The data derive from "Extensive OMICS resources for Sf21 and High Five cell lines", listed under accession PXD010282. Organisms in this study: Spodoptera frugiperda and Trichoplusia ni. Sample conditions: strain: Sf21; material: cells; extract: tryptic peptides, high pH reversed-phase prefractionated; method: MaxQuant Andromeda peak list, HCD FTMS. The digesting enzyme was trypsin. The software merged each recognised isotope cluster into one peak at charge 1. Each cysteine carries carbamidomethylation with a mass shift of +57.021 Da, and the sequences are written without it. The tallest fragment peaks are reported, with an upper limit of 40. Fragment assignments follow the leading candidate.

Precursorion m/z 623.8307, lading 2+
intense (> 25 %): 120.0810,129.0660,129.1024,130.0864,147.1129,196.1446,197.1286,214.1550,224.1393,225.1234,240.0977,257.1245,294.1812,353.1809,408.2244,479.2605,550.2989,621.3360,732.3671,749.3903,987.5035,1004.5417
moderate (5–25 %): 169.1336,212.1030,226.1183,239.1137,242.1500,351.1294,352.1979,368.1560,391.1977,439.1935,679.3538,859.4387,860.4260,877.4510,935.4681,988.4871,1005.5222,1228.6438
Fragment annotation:
| m/z | ion |
|---|---|
| 120.0810 | Imm-F |
| 129.1024 | y1-18 |
| 130.0864 | y1-17 |
| 147.1129 | y1 |
| 214.1550 | a2 |
| 224.1393 | b2-18 |
| 225.1234 | b2-17 |
| 242.1500 | b2 |
| 257.1245 | internal QQ |
| 294.1812 | y2 |
| 352.1979 | b3-18 |
| 353.1809 | b3-17 |
| 391.1977 | y3-17 |
| 408.2244 | y3 |
| 479.2605 | y4 |
| 550.2989 | y5 |
| 621.3360 | y6 |
| 679.3538 | b6-18 |
| 732.3671 | y7-17 |
| 749.3903 | y7 |
| 860.4260 | y8-17 |
| 877.4510 | y8 |
| 935.4681 | b9-18 |
| 988.4871 | y9-17 |
What it could be: {"QIQQQAAANFK": "firm"}
Calculated monoisotopic mass: 1245.6466 Da | Explained intensity: 66% | Cleavages seen: 9 of 10 | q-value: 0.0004 | Measured neutral mass: 1245.647 Da | Peptide ends: one end was not made by the enzyme